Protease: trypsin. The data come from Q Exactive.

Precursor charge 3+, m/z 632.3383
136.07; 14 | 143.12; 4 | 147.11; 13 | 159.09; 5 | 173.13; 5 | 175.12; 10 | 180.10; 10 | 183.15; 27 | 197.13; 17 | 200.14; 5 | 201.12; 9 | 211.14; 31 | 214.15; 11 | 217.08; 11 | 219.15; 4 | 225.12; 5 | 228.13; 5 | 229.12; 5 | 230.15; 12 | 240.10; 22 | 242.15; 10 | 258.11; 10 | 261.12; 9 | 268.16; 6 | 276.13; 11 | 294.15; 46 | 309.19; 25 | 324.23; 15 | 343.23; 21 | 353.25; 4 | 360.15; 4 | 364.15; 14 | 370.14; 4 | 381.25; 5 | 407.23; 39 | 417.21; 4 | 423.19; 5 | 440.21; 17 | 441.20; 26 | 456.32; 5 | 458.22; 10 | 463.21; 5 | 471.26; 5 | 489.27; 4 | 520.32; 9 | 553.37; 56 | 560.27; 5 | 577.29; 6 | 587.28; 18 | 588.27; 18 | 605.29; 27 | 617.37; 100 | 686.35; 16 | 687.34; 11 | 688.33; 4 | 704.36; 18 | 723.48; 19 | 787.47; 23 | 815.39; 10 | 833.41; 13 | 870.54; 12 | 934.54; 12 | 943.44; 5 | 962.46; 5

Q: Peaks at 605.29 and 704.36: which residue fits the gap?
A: The observed gap, 99.07, agrees with the residue mass of valine (V), 99.07.

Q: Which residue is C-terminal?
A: Lysine, written K.

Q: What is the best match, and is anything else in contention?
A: QLTDFVEQFGLPIIM(ox)K (prob. 99%)

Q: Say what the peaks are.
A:
147.11  y1
183.15  int(LP-CO)
201.12  int(VE-CO)
211.14  int(LP)
214.15  a2
217.08  int(TD)
225.12  b2-NH3
229.12  int(VE)
230.15  y2-CH4SO
240.10  int(EQ-H2O)
242.15  b2
258.11  int(EQ)
261.12  int(IM(ox))
268.16  int(GLP)
276.13  y2-H2O
294.15  y2
309.19  y5²⁺
324.23  int(LPI)
343.23  y3-CH4SO
364.15  int(TDF)
381.25  int(GLPI)
407.23  y3
440.21  b4-H2O
441.20  b4-NH3
456.32  y4-CH4SO
458.22  b4
463.21  int(TDFV)
471.26  int(PIIM(ox))
520.32  y4
553.37  y5-CH4SO
577.29  a5
587.28  b5-H2O
588.27  b5-NH3
605.29  b5
617.37  y5
686.35  b6-H2O
687.34  b6-NH3
704.36  b6
723.48  y7-CH4SO
787.47  y7
815.39  b7-H2O
870.54  y8-CH4SO
934.54  y8
943.44  b8-H2O

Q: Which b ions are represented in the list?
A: b2, b4, b5 and b6.

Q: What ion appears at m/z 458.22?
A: It is b4 at m/z 458.22: the first 4 residues (QLTD), charge 1+.

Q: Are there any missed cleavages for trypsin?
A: No missed sites.